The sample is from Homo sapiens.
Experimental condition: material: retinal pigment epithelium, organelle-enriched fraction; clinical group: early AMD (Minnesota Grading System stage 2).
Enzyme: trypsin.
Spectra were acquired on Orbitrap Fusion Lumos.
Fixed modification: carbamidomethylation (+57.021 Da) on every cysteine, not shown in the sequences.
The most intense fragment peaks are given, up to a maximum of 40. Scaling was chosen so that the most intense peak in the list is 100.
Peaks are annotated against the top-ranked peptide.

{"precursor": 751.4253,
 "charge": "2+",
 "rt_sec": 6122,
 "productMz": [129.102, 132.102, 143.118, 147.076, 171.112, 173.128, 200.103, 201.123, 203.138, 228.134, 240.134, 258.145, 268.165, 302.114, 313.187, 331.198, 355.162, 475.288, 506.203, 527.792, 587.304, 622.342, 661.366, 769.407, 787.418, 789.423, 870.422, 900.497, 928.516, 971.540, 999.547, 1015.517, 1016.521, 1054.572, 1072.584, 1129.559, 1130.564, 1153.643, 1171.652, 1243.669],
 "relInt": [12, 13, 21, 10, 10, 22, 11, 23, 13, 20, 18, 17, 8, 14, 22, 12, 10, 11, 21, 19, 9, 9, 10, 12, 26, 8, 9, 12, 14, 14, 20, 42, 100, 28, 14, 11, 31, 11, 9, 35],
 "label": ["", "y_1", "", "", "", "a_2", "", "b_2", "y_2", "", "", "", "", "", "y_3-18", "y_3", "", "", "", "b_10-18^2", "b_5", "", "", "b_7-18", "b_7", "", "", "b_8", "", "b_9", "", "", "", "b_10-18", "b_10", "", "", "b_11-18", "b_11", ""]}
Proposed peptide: LSKEETVLATVQAL (99%)
Modifications: none | Formula: C66H116N16O23 | Backbone bonds with an ion: 9 of 13 | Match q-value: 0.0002 | Measured neutral mass: 1500.836 Da